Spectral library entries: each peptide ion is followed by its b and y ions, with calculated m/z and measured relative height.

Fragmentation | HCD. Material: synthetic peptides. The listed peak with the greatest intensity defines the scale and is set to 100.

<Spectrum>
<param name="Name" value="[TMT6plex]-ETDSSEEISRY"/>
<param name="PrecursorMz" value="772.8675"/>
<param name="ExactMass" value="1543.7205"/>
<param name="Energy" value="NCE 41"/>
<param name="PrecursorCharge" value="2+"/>
<mz_array>182.081 338.182 359.213 425.214 460.260 538.298 575.287 662.319 667.341 682.331 749.352 796.384 878.394 883.416 970.448 1007.437 1085.475 1120.521 1186.522 1207.553</mz_array>
<intensity_array>4 8 40 12 16 26 82 33 23 11 46 6 87 9 78 100 11 9 24 10</intensity_array>
<annotation>"y1" "y2" "b1" "y3" "b2" "y4" "b3" "b4" "y5" "b10²⁺" "b5" "y6" "b6" "y7" "y8" "b7" "y9" "b8" "y10" "b9"</annotation>
</Spectrum>

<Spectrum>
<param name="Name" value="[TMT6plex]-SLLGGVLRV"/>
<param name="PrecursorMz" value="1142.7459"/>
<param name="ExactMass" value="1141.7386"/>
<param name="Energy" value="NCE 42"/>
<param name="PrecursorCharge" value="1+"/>
<mz_array>274.187 317.202 387.271 430.286 543.370 600.392 657.413 756.482 869.566 1025.667</mz_array>
<intensity_array>4 93 6 100 49 48 85 31 10 9</intensity_array>
<annotation>"y2" "b1" "y3" "b2" "b3" "b4" "b5" "b6" "b7" "b8"</annotation>
</Spectrum>

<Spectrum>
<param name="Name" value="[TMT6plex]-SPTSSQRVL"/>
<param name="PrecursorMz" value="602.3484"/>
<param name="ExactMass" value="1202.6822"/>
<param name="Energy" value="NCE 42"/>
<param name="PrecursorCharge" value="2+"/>
<mz_array>132.102 231.170 317.202 387.271 444.251 487.267 515.303 536.801 602.335 689.367 790.442 817.425 887.495</mz_array>
<intensity_array>2 5 30 2 1 18 9 2 100 12 5 6 24</intensity_array>
<annotation>"y1" "y2" "b1" "y3" "y8²⁺" "b7²⁺" "b3" "b8²⁺" "b4" "b5" "y7" "b6" "y8"</annotation>
</Spectrum>

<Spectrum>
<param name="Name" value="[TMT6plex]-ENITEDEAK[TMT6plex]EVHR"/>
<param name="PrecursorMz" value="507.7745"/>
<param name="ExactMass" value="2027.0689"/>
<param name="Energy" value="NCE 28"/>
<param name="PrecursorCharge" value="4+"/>
<mz_array>156.593 175.119 206.127 312.178 323.533 359.213 366.547 404.889 411.246 447.904 449.277 473.256 481.586 484.796 549.317 586.340 606.830 671.352 687.387 721.875 809.422 816.430 931.457</mz_array>
<intensity_array>1 8 2 8 2 5 3 7 6 5 18 91 15 37 33 62 84 100 11 43 1 3 3</intensity_array>
<annotation>"y2²⁺" "y1" "y3²⁺" "y2" "y6³⁺" "b1" "y7³⁺" "y8³⁺" "y3" "y9³⁺" "y5²⁺" "b2" "y10³⁺" "y6²⁺" "y7²⁺" "b3" "y8²⁺" "y9²⁺" "b4" "y10²⁺" "b10²⁺" "b5" "b6"</annotation>
</Spectrum>

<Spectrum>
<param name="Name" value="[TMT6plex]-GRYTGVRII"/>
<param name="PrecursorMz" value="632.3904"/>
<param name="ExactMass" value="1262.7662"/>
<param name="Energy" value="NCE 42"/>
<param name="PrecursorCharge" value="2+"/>
<mz_array>132.102 245.186 287.192 354.206 382.716 432.250 443.293 489.298 510.301 557.377 566.843 658.425 764.425 821.488 863.494</mz_array>
<intensity_array>8 9 7 3 6 10 15 100 64 8 17 9 10 20 20</intensity_array>
<annotation>"y1" "y2" "b1" "b4²⁺" "b5²⁺" "b6²⁺" "b2" "y8²⁺" "b7²⁺" "y5" "b8²⁺" "y6" "b5" "y7" "b6"</annotation>
</Spectrum>

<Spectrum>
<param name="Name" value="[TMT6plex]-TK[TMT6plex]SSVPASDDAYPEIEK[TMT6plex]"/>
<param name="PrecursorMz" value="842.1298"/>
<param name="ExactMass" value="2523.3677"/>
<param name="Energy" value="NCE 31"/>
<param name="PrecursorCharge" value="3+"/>
<mz_array>376.276 422.753 431.774 481.308 504.284 505.318 529.834 565.353 608.869 618.402 666.382 723.896 747.445 759.414 782.391 840.946 844.498 862.540 889.472 953.994 961.608 1007.561 1010.536 1075.057 1078.598 1129.698 1193.625 1216.730 1308.652 1331.757 1395.684 1446.784 1517.821 1563.774 1680.885</mz_array>
<intensity_array>10 31 6 20 8 13 1 7 5 14 14 48 8 82 5 69 100 3 1 4 17 10 2 2 7 2 4 1 2 2 2 3 7 5 9</intensity_array>
<annotation>"y1" "y5²⁺" "b4²⁺" "b5²⁺" "y6²⁺" "y2" "b6²⁺" "b7²⁺" "b8²⁺" "y3" "b9²⁺" "b10²⁺" "y4" "b11²⁺" "y12²⁺" "b12²⁺" "y5" "b4" "b13²⁺" "b14²⁺" "b5" "y6" "b15²⁺" "b16²⁺" "y7" "b7" "y8" "b8" "y9" "b9" "y10" "b10" "b11" "y12" "b12"</annotation>
</Spectrum>